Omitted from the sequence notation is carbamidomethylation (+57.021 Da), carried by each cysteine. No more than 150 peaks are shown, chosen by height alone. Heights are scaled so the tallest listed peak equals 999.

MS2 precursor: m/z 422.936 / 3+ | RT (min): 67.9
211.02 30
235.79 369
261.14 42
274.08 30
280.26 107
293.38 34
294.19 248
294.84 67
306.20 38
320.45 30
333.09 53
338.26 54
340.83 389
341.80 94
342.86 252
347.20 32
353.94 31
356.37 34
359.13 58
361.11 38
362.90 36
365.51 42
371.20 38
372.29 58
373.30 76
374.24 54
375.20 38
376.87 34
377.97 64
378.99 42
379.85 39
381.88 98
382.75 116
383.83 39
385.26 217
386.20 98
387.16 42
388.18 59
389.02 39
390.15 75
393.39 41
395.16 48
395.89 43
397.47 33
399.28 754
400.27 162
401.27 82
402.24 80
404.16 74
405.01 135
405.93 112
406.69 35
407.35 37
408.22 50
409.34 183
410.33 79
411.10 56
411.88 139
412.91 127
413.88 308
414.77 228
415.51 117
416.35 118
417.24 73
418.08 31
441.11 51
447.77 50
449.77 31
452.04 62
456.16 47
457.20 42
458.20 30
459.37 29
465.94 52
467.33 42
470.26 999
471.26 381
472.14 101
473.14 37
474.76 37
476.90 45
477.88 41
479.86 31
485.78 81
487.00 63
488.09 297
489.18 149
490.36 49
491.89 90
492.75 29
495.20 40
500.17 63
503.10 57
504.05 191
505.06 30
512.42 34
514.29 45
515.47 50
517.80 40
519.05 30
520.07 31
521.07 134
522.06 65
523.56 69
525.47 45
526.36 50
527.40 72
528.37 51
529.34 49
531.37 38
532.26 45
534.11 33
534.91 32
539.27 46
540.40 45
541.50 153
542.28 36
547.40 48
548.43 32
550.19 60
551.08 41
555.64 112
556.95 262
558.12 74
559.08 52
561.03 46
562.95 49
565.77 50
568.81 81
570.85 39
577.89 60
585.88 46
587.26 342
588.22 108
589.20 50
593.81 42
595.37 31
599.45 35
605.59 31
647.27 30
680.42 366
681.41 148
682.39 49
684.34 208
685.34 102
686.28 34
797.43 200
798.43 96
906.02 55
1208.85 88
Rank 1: IFQVVPIPVVR, probability 99%
Matched intensity: 40% | Cleavages seen: 6 of 10 | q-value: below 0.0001 | Protein match: Cell migration-inducing and hyaluronan-binding protein (Cemip, Q8BI06) | Location: 1347-1357 | Taxon: Mus musculus | Observed mass: 1265.786 Da | Stretches of unproven order: I1-F2, Q3-V5, V10-R11
Fragment ions: 470.26 y4, 399.28 b7++, 340.83 y6++, 471.26 y4 iso1, 235.79 y4++, 680.42 y6, 587.26 b5, 488.09 b4 or b9-H2O++, 342.86 b6++, 294.19 b5++, 684.34 b6, 797.43 b7, 504.05 y9++, 681.41 y6 iso1, 588.22 b5 iso1, 685.34 b6 iso1, 798.43 b7 iso1, 373.30 y3, 261.14 b2, 371.20 b3-H2O, 274.08 y2

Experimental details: Sample source (organism): Mus musculus. Recorded for this sample: material: pulmonary artery smooth muscle cells; genotype: BMPR2 mutant, PERK conditional knockout; treatment: hypoxia. Peptides were produced with trypsin as the protease. The experiment used Orbitrap Fusion ETD as its mass spectrometer. Fragment masses are of low resolution, good to about 0.5 m/z.